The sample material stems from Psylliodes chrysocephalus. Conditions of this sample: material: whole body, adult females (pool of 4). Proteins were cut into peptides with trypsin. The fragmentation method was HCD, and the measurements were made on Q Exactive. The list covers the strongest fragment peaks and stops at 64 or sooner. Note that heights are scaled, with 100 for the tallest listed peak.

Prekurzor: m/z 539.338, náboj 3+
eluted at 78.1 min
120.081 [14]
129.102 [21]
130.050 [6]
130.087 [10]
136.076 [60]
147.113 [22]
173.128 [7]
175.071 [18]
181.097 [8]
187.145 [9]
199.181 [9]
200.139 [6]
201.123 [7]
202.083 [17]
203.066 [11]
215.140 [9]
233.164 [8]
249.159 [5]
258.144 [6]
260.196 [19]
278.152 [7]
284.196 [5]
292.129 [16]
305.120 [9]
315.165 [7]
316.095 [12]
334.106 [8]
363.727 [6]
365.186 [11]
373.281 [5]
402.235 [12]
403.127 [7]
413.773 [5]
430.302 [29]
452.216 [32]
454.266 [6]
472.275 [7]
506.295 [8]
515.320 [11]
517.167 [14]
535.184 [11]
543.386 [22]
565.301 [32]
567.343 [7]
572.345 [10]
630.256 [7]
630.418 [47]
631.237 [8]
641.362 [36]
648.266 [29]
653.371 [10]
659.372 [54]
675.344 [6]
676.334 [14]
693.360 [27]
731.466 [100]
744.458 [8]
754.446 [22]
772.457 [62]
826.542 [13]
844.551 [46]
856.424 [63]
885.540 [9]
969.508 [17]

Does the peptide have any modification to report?
No.

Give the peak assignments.
731.47 [y7], 772.46 [b8], 659.37 [b7], 630.42 [y6], 844.55 [y8], 641.36 [b7-H2O], 430.30 [y4], 543.39 [y5], 754.45 [b8-H2O], 147.11 [y1], 129.10 [y1-H2O], 260.20 [y2], 175.07 [internal-SS], 826.54 [y8-H2O], 402.24 [b4], 515.32 [b5], 130.09 [y1-NH3], 572.35 [b6], 215.14 [internal-LT], 187.15 [y3(2+)], 885.54 [b9], 744.46 [y15(2+)], 201.12 [internal-SI], 173.13 [internal-SI-CO], 258.14 [internal-IGS], 284.20 [internal-LGL], 249.16 [b5-H2O(2+)], 413.77 [y8-H2O(2+)], 373.28 [y3]

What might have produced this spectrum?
{"KSSVIGSILTSLGLLK": "99%"}

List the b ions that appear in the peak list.
b4, b5, b6, b7, b8 and b9.

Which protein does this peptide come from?
RAP domain-containing protein (PSYICH_LOCUS3204, A0A9P0G4P3), residues 264 to 279.

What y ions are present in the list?
y1, y2, y3, y4, y5, y6, y7, y8 and y15.